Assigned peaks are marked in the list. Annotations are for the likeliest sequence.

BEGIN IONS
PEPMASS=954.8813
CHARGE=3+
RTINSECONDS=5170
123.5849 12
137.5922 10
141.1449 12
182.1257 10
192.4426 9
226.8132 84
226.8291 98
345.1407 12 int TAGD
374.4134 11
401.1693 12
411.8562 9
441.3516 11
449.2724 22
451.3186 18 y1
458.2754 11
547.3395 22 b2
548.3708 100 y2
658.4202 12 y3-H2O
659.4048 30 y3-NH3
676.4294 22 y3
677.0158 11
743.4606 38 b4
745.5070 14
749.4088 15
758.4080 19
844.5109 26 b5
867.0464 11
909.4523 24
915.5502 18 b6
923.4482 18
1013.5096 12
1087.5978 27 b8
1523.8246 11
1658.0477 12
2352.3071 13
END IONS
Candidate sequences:
- (+304.21)-EIPVTAGDLDVTILSTGTVQPK(+304.21) (90%)
Elemental formula: C115[13C]14H218N26[15N]4O41
Explained intensity: 41%
Bonds covered: 8 of 21
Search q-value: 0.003
Protein match: Probable macrolide-specific efflux protein (Bd0708, Q6MPY0)
Residues: 38-59
Precursor neutral mass: 2861.622 Da
Order not fixed by the main ion series: E1-I2, P3-V4, G7-D8, L9-V19

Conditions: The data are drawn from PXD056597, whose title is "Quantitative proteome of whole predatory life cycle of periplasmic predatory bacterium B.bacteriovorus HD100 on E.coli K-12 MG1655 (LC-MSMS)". The analysed material came from Bdellovibrio bacteriovorus HD100. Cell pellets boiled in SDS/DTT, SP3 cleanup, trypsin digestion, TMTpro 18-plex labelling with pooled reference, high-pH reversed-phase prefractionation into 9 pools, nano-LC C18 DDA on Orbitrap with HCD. Conditions of this sample: strain: HD100 and K-12 MG1655; material: cell pellet; genotype: wild type; medium: Ca/HEPES buffer. The digesting enzyme was trypsin. Recorded on Orbitrap Fusion Lumos.